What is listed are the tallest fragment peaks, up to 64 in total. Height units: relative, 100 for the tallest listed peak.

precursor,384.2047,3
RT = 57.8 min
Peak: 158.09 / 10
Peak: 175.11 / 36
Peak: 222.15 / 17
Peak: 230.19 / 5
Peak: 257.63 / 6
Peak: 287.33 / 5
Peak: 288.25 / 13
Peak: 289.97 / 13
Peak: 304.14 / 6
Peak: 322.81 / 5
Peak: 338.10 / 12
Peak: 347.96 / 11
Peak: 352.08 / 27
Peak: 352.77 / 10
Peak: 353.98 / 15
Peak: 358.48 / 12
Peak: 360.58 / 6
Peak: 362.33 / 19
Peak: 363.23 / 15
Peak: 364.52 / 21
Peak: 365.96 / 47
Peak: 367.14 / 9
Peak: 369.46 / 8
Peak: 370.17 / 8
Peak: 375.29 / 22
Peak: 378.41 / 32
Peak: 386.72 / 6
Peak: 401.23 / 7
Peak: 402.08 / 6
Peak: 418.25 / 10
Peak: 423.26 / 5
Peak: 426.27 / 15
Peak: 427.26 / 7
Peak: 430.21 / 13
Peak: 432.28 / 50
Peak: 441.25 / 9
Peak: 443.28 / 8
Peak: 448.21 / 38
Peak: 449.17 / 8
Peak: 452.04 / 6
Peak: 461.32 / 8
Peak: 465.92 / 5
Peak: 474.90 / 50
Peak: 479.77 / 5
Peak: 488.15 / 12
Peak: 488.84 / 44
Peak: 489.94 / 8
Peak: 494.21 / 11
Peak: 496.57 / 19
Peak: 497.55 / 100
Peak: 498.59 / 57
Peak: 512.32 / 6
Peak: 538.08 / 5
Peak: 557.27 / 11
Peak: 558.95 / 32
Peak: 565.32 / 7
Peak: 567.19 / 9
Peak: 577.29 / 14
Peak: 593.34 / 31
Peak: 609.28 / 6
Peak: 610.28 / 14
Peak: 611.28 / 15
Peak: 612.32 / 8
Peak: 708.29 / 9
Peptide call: [TMT6plex]-GRMEC[Carbamidomethyl]IR
Assignment confidence: 99%
Matched intensity: 33%
Bonds covered: 6 of 6
Precursor neutral mass: 1149.592 Da
Residues whose order the peaks leave open: none
Fragment assignments:
Peak: 158.09 / 10 [y1-NH3]
Peak: 175.11 / 36 [y1]
Peak: 222.15 / 17 [b2++]
Peak: 230.19 / 5 [?]
Peak: 257.63 / 6 [?]
Peak: 287.33 / 5 [b1]
Peak: 288.25 / 13 [y2]
Peak: 289.97 / 13 [?]
Peak: 304.14 / 6 [?]
Peak: 322.81 / 5 [?]
Peak: 338.10 / 12 [?]
Peak: 347.96 / 11 [?]
Peak: 352.08 / 27 [b4++]
Peak: 352.77 / 10 [?]
Peak: 353.98 / 15 [?]
Peak: 358.48 / 12 [?]
Peak: 360.58 / 6 [?]
Peak: 362.33 / 19 [?]
Peak: 363.23 / 15 [?]
Peak: 364.52 / 21 [?]
Peak: 365.96 / 47 [?]
Peak: 367.14 / 9 [?]
Peak: 369.46 / 8 [?]
Peak: 370.17 / 8 [?]
Peak: 375.29 / 22 [?]
Peak: 378.41 / 32 [prec-H2O+++]
Peak: 386.72 / 6 [?]
Peak: 401.23 / 7 [?]
Peak: 402.08 / 6 [?]
Peak: 418.25 / 10 [?]
Peak: 423.26 / 5 [?]
Peak: 426.27 / 15 [b2-NH3]
Peak: 427.26 / 7 [?]
Peak: 430.21 / 13 [y3-H2O]
Peak: 432.28 / 50 [b5++]
Peak: 441.25 / 9 [?]
Peak: 443.28 / 8 [b2]
Peak: 448.21 / 38 [y3]
Peak: 449.17 / 8 [y3 isotope]
Peak: 452.04 / 6 [?]
Peak: 461.32 / 8 [?]
Peak: 465.92 / 5 [?]
Peak: 474.90 / 50 [?]
Peak: 479.77 / 5 [?]
Peak: 488.15 / 12 [?]
Peak: 488.84 / 44 [b6++]
Peak: 489.94 / 8 [?]
Peak: 494.21 / 11 [?]
Peak: 496.57 / 19 [?]
Peak: 497.55 / 100 [?]
Peak: 498.59 / 57 [?]
Peak: 512.32 / 6 [?]
Peak: 538.08 / 5 [?]
Peak: 557.27 / 11 [b3-NH3]
Peak: 558.95 / 32 [?]
Peak: 565.32 / 7 [?]
Peak: 567.19 / 9 [?]
Peak: 577.29 / 14 [y4]
Peak: 593.34 / 31 [?]
Peak: 609.28 / 6 [?]
Peak: 610.28 / 14 [?]
Peak: 611.28 / 15 [?]
Peak: 612.32 / 8 [?]
Peak: 708.29 / 9 [y5]

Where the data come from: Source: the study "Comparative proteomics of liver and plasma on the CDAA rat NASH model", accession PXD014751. The specimen is from Rattus norvegicus. Sample details: strain: Han Wistar (RjHan:WI); time: 12 weeks on diet; diet: CDAA and CSAA animals mixed in one TMT plex. Enzyme: trypsin. MS instrument: Orbitrap Fusion Lumos | fragmentation: CID. Expect fragment mass errors of up to 0.5 m/z.